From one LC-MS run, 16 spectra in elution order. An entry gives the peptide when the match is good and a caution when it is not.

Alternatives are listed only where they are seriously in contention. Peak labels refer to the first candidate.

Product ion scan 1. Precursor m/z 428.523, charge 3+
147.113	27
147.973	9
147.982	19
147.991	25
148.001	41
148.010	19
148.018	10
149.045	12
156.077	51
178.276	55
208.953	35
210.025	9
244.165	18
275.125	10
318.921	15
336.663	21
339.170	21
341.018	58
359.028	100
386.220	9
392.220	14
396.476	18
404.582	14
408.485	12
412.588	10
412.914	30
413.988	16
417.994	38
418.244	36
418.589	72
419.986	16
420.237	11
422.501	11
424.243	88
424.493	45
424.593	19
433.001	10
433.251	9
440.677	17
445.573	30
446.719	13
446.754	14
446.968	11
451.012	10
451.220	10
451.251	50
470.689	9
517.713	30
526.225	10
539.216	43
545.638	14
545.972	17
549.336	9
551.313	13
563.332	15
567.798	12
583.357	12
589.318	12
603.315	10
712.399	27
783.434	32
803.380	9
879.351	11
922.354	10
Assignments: none made
Proposed sequence: unknown

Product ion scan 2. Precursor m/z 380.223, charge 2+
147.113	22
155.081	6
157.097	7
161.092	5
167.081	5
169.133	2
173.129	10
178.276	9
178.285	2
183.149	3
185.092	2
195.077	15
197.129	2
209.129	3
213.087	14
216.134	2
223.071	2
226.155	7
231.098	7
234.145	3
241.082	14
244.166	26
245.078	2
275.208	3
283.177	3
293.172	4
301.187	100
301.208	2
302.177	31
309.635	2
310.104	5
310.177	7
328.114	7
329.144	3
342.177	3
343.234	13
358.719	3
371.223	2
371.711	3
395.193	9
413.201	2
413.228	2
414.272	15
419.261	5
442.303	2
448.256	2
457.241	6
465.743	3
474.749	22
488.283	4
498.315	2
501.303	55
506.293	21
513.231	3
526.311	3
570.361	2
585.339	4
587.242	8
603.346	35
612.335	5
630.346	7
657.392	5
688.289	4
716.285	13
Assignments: none made
Proposed sequence: no reliable match

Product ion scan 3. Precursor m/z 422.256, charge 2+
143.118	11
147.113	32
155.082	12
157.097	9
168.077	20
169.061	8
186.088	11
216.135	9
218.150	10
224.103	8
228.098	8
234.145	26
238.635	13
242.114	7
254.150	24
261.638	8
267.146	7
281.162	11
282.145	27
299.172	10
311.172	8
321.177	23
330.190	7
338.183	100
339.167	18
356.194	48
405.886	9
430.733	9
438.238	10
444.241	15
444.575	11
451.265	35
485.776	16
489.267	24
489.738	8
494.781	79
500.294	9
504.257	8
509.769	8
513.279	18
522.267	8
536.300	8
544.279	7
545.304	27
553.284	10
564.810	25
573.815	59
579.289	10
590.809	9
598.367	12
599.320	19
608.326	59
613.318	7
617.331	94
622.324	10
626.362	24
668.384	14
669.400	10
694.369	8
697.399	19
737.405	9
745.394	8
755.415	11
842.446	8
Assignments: none made
Proposed sequence: unknown

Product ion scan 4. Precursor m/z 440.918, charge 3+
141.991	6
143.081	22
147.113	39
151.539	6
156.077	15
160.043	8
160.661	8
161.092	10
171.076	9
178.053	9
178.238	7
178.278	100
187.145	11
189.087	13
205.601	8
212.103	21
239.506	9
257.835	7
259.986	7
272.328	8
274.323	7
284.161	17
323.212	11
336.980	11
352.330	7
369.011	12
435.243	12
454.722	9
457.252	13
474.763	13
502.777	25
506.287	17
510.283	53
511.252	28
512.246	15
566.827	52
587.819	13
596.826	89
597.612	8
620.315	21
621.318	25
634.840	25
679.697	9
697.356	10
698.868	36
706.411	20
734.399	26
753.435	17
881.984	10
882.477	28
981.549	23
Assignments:
147.113  y(1) +K
753.435  y(6)
882.477  y(7) +E
981.549  y(8) +V
596.826  y(10)²⁺ +PN
697.356  b(6)
587.819  b(10)²⁺
474.763  b(8)-H2O²⁺
435.243  precursor-NH3³⁺
Proposed sequence: KPNVEEIRHAK
Match probability: 90%
Residues whose order the peaks leave open: P2-N3, I7-A10

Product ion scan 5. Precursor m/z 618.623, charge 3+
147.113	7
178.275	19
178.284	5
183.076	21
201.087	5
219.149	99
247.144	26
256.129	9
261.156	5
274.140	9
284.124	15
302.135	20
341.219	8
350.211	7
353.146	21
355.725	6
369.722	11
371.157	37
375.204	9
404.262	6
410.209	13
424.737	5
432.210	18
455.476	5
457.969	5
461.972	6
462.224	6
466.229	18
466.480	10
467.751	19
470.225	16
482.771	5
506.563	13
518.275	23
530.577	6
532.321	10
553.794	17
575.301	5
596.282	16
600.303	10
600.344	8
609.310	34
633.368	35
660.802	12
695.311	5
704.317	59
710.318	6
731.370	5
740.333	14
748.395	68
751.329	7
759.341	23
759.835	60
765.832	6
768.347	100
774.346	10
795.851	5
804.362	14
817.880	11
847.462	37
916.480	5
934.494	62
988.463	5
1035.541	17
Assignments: none made
Proposed sequence: none found

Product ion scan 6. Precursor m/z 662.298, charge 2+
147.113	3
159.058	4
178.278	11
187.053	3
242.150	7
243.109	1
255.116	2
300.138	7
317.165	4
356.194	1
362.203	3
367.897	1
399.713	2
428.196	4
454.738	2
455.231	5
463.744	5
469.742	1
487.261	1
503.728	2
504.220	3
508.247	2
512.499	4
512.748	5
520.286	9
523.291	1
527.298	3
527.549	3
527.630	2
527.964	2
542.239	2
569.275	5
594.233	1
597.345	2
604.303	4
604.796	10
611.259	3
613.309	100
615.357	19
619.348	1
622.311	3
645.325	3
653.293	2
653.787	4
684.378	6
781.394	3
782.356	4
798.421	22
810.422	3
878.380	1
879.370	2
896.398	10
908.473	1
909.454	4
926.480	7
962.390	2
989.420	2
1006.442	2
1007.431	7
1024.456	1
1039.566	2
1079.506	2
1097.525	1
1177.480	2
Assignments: none made
Proposed sequence: none found

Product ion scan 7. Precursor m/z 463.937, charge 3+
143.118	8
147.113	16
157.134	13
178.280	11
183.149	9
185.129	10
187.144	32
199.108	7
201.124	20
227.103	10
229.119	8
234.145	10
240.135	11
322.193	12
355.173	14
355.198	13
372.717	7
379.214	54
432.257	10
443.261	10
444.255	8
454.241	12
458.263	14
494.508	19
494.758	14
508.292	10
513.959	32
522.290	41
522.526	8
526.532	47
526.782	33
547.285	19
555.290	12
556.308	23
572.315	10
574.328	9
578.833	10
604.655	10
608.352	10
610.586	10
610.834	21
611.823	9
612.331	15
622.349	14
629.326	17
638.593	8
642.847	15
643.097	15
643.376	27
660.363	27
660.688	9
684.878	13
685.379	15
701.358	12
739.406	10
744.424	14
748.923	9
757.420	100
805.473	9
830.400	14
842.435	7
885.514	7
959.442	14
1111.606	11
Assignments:
508.292  y(4)
608.352  b(13)²⁺
458.263  precursor-NH3³⁺
Proposed sequence: GKKLNIGGGGLGYR
Match probability: 30%

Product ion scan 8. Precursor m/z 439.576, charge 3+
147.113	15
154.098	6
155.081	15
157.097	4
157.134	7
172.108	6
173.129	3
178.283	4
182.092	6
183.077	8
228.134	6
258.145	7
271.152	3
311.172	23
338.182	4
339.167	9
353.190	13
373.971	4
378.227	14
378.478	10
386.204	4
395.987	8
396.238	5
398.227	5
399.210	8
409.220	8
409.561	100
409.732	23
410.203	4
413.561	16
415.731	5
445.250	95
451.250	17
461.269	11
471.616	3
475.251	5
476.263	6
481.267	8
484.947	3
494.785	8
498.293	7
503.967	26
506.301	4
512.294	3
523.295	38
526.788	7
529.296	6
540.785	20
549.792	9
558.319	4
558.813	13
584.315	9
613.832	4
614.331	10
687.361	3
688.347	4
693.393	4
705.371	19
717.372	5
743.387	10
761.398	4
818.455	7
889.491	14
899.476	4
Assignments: none made
Proposed sequence: no reliable match

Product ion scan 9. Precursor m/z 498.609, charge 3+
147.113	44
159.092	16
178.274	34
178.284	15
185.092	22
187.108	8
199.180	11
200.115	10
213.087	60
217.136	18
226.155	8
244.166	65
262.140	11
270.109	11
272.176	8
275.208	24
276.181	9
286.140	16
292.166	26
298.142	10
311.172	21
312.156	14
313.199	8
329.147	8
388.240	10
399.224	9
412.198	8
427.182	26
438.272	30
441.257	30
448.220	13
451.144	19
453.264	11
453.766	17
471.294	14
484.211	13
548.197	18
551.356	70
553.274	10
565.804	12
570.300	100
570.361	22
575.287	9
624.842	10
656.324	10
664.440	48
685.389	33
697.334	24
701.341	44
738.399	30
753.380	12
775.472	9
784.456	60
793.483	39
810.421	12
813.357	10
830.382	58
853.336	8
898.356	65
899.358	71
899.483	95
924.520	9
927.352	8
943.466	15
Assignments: none made
Proposed sequence: no confident match

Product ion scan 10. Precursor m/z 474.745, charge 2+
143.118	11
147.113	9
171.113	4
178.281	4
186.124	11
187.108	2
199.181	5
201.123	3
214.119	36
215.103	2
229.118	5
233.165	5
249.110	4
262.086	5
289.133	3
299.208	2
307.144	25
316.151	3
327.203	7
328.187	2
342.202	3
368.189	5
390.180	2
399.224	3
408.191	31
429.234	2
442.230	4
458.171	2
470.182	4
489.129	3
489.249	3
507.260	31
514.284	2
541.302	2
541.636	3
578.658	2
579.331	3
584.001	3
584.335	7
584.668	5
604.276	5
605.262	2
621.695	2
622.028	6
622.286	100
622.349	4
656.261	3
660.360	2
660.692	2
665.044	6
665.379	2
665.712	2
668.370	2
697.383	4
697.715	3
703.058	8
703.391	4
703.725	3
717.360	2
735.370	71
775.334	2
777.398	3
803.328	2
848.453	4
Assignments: none made
Proposed sequence: unidentified

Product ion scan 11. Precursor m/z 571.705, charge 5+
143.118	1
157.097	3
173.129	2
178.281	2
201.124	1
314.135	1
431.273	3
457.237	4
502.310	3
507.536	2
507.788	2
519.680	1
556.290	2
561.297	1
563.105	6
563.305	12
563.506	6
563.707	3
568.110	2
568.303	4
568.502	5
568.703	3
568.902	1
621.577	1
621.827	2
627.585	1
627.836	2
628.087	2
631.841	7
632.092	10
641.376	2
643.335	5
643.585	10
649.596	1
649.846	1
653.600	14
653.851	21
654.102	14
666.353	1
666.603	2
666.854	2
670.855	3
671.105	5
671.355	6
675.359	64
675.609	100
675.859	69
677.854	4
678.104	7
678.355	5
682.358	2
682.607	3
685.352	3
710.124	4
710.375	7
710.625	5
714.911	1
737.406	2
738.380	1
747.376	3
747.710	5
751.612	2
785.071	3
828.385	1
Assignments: none made
Proposed sequence: unknown

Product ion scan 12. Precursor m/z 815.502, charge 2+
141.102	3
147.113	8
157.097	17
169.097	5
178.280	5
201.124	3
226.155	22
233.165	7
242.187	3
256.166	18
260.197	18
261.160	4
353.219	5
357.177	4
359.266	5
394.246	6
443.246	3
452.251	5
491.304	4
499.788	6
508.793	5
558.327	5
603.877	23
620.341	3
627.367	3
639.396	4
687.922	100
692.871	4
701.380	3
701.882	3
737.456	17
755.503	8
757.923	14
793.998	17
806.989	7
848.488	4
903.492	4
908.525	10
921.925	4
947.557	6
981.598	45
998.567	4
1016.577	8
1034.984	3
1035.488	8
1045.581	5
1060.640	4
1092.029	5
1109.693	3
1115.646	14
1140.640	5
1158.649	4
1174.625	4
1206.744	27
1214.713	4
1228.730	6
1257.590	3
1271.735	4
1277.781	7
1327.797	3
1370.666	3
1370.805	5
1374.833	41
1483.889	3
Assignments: none made
Proposed sequence: unknown

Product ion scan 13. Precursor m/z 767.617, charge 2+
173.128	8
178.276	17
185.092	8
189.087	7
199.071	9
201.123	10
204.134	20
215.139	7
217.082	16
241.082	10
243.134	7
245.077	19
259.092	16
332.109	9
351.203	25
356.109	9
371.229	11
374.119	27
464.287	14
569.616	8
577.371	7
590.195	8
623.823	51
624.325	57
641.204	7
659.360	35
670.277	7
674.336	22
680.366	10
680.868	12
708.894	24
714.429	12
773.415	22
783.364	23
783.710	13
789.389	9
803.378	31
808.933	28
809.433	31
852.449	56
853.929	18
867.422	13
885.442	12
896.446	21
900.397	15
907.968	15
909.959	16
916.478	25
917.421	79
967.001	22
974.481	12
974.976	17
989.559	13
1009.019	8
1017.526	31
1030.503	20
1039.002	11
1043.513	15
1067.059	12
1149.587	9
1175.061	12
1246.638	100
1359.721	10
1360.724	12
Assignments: none made
Proposed sequence: no peptide assigned
Several fragments fit a peptide of similar m/z: KLESSEENLSSEDEELPC(cam)FQHLLFGK, charge 4, m/z 767.12; its peaks: y(2) 204.134, y(3) 351.203, b(3) 371.229, y(4) 464.287, y(5) 577.371, b(6) 674.336, y(6) 714.429, b(7) 803.378, b(8) 917.421, y(8) 989.559, b(9) 1030.503, y(9) 1149.587, y(10) 1246.638, y(11) 1359.721

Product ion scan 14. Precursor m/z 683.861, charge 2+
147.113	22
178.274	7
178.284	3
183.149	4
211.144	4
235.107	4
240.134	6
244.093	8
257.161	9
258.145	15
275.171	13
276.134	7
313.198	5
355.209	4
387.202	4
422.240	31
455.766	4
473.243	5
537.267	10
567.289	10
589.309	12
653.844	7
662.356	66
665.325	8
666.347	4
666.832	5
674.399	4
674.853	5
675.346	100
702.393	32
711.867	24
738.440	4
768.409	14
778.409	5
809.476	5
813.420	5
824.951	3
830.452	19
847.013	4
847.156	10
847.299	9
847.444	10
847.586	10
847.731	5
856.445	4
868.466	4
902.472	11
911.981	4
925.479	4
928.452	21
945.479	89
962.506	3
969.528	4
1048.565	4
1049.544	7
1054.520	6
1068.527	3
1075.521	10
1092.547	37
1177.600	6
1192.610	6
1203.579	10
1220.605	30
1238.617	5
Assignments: none made
Proposed sequence: unknown

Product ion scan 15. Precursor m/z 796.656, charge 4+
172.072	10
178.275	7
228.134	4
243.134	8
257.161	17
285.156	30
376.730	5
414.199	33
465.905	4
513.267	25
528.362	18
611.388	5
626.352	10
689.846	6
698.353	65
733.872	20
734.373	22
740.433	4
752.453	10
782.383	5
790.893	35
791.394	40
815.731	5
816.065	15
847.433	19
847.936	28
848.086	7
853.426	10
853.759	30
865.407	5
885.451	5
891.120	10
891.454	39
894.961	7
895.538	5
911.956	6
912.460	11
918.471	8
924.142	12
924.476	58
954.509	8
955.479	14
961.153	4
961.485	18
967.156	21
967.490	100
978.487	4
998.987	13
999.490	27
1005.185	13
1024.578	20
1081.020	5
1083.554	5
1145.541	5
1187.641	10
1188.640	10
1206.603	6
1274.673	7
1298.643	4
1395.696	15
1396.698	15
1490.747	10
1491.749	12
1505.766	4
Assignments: none made
Proposed sequence: not identified

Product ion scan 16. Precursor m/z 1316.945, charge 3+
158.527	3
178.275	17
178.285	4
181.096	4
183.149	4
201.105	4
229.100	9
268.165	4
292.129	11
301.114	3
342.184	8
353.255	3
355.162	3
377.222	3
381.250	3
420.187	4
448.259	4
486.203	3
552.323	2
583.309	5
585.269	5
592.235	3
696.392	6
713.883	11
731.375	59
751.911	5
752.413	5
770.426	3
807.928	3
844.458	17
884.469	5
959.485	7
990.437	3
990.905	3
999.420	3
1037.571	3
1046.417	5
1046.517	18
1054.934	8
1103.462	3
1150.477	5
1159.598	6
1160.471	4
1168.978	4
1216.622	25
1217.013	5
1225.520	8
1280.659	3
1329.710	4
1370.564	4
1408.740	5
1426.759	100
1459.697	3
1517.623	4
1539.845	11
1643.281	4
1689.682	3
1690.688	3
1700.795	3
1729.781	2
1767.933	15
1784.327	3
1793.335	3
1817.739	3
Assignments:
377.222  y(3) +MVK
448.259  y(4) +A
731.375  y(7) +PGE
844.458  y(8) +I
959.485  y(9) +D
1046.517  y(10) +S
1159.598  y(11) +L
1216.622  y(12) +G
1329.710  y(13) +I
1426.759  y(14) +P
713.883  y(14)²⁺
1539.845  y(15) +L
770.426  y(15)²⁺
1767.933  y(17) +PM
884.469  y(17)²⁺
292.129  b(2) +YQ
420.187  b(3) +Q
592.235  b(5) +GD
1408.740  y(14)-H2O
1370.564  b(11)-H2O
201.105  PM-CO internal
229.100  PM internal
268.165  PIG internal
301.114  QGD internal
342.184  PML internal
355.162  PGEA internal
381.250  LPIG internal
486.203  PGEAM internal
552.323  PMLPI internal
583.309  PIGLSD internal
585.269  PGEAMV internal
Proposed sequence: YQQGDFGYC(cam)P(ox)RVYC(cam)ENQPMLPIGLSDIPGEAMVK
Match probability: 60%
Other contenders: YQQGDFGYC(cam)PRVYC(cam)ENQPM(ox)LPIGLSDIPGEAMVK - 30%

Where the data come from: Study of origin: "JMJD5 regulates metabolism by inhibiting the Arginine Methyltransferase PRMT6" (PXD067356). Organisms in this study: Homo sapiens and Mus musculus. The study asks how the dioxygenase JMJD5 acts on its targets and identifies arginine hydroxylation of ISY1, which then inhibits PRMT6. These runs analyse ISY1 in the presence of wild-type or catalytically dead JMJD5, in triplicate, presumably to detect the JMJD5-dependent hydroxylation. PAC digest on HILIC beads (KingFisher) with trypsin; nanoLC on 25 cm Aurora C18 column, 70 min gradient; Orbitrap Fusion Lumos, DIA mode (45 windows). Experimental condition: genotype: JMJD5 wild type. Enzyme used for proteolysis: trypsin. Run on Orbitrap Fusion Lumos, fragmented with HCD.